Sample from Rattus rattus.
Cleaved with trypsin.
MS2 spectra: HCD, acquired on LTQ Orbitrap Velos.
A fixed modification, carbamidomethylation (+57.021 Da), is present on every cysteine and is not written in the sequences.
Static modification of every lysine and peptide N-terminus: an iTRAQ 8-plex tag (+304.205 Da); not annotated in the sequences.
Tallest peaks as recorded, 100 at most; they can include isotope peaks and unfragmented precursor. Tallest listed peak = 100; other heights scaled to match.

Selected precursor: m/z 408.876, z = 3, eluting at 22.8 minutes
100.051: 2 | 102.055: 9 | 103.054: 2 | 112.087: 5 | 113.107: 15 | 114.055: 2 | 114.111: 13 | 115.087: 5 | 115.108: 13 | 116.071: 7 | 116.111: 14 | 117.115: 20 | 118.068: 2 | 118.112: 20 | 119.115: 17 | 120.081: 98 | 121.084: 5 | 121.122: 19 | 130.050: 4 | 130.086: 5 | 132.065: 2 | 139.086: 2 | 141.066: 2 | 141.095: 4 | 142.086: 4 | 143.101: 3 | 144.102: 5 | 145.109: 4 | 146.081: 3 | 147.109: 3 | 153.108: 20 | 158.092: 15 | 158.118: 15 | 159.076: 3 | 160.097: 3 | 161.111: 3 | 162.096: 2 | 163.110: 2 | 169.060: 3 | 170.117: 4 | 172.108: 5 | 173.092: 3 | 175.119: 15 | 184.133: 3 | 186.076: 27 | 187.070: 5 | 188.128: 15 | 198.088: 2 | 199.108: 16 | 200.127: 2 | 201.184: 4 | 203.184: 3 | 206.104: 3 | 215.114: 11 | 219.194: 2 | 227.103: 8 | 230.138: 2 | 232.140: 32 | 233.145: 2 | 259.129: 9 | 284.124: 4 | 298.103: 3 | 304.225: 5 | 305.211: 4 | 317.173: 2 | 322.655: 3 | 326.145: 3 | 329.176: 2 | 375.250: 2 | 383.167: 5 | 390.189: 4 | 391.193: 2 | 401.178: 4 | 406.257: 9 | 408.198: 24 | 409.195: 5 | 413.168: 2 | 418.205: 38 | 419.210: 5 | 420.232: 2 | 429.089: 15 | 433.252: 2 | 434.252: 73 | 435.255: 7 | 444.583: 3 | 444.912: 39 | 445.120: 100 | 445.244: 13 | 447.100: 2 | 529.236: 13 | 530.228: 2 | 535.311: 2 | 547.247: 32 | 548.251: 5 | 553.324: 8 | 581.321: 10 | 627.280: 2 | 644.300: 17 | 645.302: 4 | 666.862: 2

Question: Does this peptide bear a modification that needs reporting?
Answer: Nope.

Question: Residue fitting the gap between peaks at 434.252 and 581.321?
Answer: That is a gap of 147.069, so it matches phenylalanine (F) (residue mass 147.068).

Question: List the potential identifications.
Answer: EFPEGEGR [99%]

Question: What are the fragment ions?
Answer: b1 434.25; y4 418.21; y5 547.25; y2 232.14; tag reporter 117.12; tag reporter 118.11; tag reporter 121.12; tag reporter 119.12; y6 644.30; tag reporter 113.11; y1 175.12; y1-NH3 158.09; tag reporter 116.11; tag reporter 115.11; tag reporter 114.11; y5-H2O 529.24; y2-NH3 215.11; b2 581.32; a1 406.26; immonium E 102.06; a2 553.32; b1 isotope 435.26; y5 isotope 548.25; y4 isotope 419.21; immonium R-NH3 112.09; y6 isotope 645.30; internal PEG 284.12; y4-NH3 401.18; whole tag 305.21; y6^2+ 322.66; internal PEGE 413.17; y2 isotope 233.15